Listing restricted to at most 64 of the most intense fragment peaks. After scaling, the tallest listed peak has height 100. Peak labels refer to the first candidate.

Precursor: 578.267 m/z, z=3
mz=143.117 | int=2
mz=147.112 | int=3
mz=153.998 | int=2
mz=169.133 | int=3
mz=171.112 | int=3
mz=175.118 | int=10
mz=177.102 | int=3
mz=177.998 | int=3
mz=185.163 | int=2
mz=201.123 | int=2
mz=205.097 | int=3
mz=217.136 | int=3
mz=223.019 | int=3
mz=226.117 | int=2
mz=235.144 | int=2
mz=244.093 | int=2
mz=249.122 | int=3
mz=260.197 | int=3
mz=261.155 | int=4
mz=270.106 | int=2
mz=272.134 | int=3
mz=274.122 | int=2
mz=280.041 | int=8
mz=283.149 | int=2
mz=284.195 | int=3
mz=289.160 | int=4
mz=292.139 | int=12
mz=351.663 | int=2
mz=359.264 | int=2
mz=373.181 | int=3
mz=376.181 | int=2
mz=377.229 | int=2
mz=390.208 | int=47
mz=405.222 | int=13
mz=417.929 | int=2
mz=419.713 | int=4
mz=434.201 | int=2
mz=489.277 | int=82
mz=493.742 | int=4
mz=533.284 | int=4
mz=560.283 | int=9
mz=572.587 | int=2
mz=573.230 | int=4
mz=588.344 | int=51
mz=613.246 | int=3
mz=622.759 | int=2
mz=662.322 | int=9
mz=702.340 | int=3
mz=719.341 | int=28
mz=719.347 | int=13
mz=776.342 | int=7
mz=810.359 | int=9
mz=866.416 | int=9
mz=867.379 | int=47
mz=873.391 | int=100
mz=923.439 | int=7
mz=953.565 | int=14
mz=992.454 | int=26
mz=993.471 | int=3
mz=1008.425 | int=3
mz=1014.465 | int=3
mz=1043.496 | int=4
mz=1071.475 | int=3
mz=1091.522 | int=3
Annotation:
175.12 y1
177.10 internal GF-CO
201.12 internal VT
205.10 internal GF
272.13 y2-NH3
280.04 internal GC[Cysteinyl]
289.16 y2
292.14 b3
351.66 b7-NH3(2+)
373.18 y3-NH3
377.23 a4
390.21 y3
405.22 b4
434.20 y7(2+)
489.28 y4
533.28 b5
572.59 prec-NH3(3+)
573.23 b10(2+)
588.34 y5
622.76 b11(2+)
662.32 b6
719.35 b7
810.36 y6
866.42 b8
867.38 y7
923.44 b9
1014.47 y8
1071.48 y9
Proposed sequence: PGHLQEGFGC[Cysteinyl]VVTNR
Certainty: 90%
Runners-up: none
Modified residues: cysteinylation on C10
Backbone bonds with an ion: 12 of 14
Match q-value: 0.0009
Observed mass: 1731.779 Da

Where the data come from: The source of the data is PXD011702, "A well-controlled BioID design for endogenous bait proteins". The sample was prepared from Homo sapiens. Recorded for this sample: strain: HCT116; material: cells; treatment: doxorubicin and biotin; dose: doxorubicin 1 µM; biotin 50 µM; time: 24 h; medium: McCoy's 5A with dialyzed FBS; extract: streptavidin enrichment of biotinylated proteins. Proteolytic enzyme: trypsin. Spectra were acquired on Q Exactive. Fragment peaks have been charge-reduced to 1+ wherever their charge could be determined.